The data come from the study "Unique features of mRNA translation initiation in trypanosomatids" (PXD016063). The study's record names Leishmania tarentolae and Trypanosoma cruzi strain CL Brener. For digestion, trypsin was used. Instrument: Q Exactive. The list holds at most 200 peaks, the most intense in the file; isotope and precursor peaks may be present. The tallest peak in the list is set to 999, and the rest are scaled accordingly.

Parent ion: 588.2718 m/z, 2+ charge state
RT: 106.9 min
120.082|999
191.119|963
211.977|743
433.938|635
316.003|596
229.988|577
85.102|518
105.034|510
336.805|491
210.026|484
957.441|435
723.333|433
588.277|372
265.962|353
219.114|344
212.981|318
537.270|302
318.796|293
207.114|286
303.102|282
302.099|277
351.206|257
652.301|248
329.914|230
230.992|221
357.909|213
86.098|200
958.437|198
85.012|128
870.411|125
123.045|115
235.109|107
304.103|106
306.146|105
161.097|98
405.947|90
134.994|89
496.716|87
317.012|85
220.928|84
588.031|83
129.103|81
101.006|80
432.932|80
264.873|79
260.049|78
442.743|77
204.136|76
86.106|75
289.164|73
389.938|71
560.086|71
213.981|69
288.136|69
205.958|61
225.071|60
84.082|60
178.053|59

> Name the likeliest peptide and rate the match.
AFSFADGEFGK 0.99

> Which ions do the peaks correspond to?
84.082 immonium K-NH3, 120.082 immonium F, 129.103 y1-H2O, 191.119 a2, 204.136 y2, 219.114 b2, 288.136 b3-H2O, 302.099 internal DGE, 306.146 b3, 351.206 y3, 537.270 y5, 588.277 precursor(2+), 652.301 y6, 723.333 y7, 870.411 y8, 957.441 y9, 958.437 y9+i

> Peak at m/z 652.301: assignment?
The ion observed at m/z 652.301 is y6. It represents the last 6 residues (DGEFGK), charge 1+.

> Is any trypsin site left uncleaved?
Missed sites: 0.